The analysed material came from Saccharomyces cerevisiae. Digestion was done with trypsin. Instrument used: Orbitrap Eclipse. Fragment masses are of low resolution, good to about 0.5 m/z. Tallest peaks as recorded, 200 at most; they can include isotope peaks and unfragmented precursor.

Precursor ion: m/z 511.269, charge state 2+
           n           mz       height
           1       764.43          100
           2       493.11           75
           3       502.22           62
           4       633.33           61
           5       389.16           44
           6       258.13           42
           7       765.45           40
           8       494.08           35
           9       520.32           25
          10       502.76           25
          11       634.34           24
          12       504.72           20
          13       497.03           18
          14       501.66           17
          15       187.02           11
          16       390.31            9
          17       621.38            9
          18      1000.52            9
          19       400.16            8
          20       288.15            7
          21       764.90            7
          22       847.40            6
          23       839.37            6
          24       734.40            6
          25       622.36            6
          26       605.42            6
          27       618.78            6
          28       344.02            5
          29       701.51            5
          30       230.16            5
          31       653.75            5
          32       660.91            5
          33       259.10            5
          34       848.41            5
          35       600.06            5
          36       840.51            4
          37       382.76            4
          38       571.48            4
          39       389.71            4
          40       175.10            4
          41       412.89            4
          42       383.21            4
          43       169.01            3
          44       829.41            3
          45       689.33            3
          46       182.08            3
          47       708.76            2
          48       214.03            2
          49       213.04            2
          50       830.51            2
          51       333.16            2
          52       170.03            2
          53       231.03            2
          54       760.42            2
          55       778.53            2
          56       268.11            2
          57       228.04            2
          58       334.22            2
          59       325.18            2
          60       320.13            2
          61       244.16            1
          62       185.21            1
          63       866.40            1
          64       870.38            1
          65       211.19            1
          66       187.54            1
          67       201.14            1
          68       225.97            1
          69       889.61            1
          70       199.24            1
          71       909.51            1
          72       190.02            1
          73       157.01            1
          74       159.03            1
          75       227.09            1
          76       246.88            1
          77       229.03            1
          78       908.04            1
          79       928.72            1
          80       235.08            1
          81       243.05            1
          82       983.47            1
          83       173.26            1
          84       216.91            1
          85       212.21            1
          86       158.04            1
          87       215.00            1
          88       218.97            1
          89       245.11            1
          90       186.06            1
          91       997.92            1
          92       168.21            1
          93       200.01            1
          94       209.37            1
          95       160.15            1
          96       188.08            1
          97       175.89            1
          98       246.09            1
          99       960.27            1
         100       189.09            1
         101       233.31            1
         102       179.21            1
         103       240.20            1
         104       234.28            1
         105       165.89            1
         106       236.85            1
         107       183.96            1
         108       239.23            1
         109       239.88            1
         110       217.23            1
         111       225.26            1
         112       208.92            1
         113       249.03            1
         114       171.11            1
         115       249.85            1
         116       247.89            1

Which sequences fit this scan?
1) AWMLMTLR [firm]

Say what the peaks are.
y1 at 175.10, y2 at 288.15, y4 at 520.32, y5 at 633.33, y6 at 764.43, y6 2+ at 382.76, b2 at 258.13, b6 at 734.40, b7 at 847.40, b7-H2O at 829.41, a2 at 230.16, b3 or y3 at 389.16, y5 13C at 634.34, b7-H2O 13C at 830.51

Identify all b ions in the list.
b2, b6 and b7.

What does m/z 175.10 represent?
The peak at m/z 175.10 comes from y1, that is, the last residue (R), charge 1+.